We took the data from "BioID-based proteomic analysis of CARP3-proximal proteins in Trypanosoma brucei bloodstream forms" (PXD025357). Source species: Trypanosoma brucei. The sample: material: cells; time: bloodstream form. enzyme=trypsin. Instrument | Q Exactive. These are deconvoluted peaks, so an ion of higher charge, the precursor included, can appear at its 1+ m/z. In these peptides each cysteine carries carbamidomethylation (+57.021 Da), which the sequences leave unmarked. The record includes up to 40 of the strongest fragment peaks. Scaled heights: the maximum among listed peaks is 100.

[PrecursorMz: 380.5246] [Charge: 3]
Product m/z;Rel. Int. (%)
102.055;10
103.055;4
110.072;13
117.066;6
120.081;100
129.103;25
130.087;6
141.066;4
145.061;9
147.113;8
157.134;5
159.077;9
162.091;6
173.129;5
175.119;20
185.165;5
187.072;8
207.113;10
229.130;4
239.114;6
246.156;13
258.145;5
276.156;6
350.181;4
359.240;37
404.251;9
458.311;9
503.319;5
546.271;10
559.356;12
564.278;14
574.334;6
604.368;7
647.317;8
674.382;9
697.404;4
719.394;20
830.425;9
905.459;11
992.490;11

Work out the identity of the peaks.
Imm-E (102.06), int. SG-CO (117.07), Imm-F (120.08), y1-H2O (129.10), y1-NH3 (130.09), int. SG (145.06), y1 (147.11), int. GE-CO (159.08), int. GE (187.07), a2 (207.11), y2-H2O (258.15), y2 (276.16), y3 (404.25), y4 (503.32), y5 (604.37), y6 (719.39), y7-H2O (830.43), y8 (905.46), y9 (992.49)

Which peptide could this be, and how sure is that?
{"FSGEDTVKEK": 0.99}

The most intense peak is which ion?
m/z 120.081 is labelled Imm-F, which refers to the immonium ion of phenylalanine.

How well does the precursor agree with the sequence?
Calculated m/z: 380.5241; error: +1.2 ppm.

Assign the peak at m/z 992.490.
m/z 992.490 represents y9, namely the last 9 residues (SGEDTVKEK), charge 1+.

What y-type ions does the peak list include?
y1, y2, y3, y4, y5, y6, y8 and y9.